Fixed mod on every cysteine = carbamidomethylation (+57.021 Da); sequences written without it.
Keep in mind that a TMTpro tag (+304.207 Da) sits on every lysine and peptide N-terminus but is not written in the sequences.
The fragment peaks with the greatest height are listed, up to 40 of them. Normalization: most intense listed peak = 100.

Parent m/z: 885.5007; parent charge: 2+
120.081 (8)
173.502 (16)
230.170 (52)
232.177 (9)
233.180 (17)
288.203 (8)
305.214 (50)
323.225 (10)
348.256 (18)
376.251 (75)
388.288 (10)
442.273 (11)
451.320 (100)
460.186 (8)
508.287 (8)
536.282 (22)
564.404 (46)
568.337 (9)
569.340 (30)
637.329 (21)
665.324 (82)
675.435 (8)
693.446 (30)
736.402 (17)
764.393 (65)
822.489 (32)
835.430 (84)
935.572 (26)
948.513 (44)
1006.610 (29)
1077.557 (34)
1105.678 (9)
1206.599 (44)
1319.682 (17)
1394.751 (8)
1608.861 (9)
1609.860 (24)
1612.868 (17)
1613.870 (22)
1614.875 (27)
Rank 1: ACEVALEEIK
P(correct): 0.99
Molecular formula: C65[13C]14H134N14[15N]4O24S; Backbone bonds with an ion: 9 of 9; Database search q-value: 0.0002; Neutral mass: 1768.987 Da; Residues the ladder does not order: none
Explained peaks: cleaved tag 305.21, a(1) 348.26, b(1) 376.25, y(1) 451.32, CEVA internal 460.19, a(2) 508.29, b(2) 536.28, y(2) 564.40, a(3) 637.33, b(3) 665.32, y(3)-H2O 675.44, y(3) 693.45, a(4) 736.40, b(4) 764.39, y(4) 822.49, b(5) 835.43, y(5) 935.57, b(6) 948.51, y(6) 1006.61, b(7) 1077.56, y(7) 1105.68, b(8) 1206.60, b(9) 1319.68, y(9) 1394.75

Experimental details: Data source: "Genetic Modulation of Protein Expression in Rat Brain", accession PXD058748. Sample: Rattus norvegicus. Proteins were cut into peptides with trypsin. Acquired on Orbitrap Fusion with HCD.